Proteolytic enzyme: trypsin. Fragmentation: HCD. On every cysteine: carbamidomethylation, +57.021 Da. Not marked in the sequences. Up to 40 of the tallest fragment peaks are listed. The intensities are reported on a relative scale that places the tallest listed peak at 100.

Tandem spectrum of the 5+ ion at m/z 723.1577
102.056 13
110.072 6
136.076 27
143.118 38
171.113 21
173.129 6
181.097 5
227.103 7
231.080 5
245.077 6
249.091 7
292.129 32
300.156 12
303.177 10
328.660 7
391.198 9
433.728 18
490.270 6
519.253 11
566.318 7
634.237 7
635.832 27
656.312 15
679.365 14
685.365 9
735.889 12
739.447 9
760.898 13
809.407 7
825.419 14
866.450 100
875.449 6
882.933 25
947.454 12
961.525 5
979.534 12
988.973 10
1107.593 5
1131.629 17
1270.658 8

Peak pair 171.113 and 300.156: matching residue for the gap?
Here the gap is 129.043, a match for glutamate (E) with its residue mass of 129.043.

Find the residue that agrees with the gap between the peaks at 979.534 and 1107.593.
The interval measures 128.059 and matches glutamine (Q), residue mass 128.059.

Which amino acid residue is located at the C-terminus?
R, arginine.

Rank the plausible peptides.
{"GIELAVRPHSAPEYEDETM[Oxidation]TVYQIPIHSEQR": 0.99}

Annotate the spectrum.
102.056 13 E immonium
110.072 6 H immonium
136.076 27 Y immonium
143.118 38 a2
171.113 21 b2
173.129 6 n/a
181.097 5 n/a
227.103 7 internal-PE
231.080 5 internal-TM[Oxidation]-H2O
245.077 6 internal-ED
249.091 7 internal-TM[Oxidation]
292.129 32 internal-YQ
300.156 12 b3
303.177 10 y2
328.660 7 y5++
391.198 9 internal-VYQ
433.728 18 y7++
490.270 6 y8++
519.253 11 y4
566.318 7 b11++
634.237 7 internal-PEYED
635.832 27 y10++
656.312 15 y5
679.365 14 b13++
685.365 9 y11++
735.889 12 y12++
739.447 9 b7
760.898 13 b14++
809.407 7 y13++
825.419 14 b15++
866.450 100 y7
875.449 6 n/a
882.933 25 b16++
947.454 12 b17++
961.525 5 y8-H2O
979.534 12 y8
988.973 10 b18-H2O++
1107.593 5 y9
1131.629 17 b11
1270.658 8 y10

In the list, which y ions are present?
y2, y4, y5, y7, y8, y9, y10, y11, y12 and y13.

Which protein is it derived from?
Zinc phosphodiesterase ELAC protein 2 (ELAC2, Q9BQ52), residues 160 to 190.

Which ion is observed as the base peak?
You are looking at y7 at m/z 866.450, which corresponds to the last 7 residues (PIHSEQR), charge 1+.